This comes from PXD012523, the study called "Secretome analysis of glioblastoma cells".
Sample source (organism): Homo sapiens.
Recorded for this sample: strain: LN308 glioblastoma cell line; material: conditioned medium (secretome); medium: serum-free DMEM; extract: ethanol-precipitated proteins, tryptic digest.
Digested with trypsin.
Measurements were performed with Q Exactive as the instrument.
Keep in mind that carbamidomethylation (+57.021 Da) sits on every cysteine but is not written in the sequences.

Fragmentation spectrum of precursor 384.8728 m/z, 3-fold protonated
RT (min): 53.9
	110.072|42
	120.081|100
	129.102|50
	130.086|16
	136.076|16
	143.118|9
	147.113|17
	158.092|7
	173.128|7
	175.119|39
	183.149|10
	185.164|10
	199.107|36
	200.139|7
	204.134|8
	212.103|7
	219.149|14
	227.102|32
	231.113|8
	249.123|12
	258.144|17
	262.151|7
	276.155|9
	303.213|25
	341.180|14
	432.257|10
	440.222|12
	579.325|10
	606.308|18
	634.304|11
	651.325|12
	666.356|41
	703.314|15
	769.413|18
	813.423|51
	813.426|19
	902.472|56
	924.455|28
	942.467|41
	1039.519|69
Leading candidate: LPEFSFEKR
Match confidence: secure
Modified residues: none | Formula: C54H81N13O15 | Calculated monoisotopic mass: 1151.5975 Da | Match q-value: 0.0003 | Protein: Endoplasmic reticulum junction formation protein lunapark (LNPK, Q9C0E8) | Organism: Homo sapiens | Measured neutral mass: 1151.597 Da
Peak annotations: Imm-F (120.081), y(1)-NH3 (158.092), y(1) (175.119), a(2) (183.149), internal PE-CO (199.107), internal PE (227.102), internal EK (258.144), y(2) (303.213), y(3) (432.257), y(4) (579.325), y(5) (666.356), y(6) (813.426), y(7)-H2O (924.455), y(7) (942.467), y(8) (1039.519)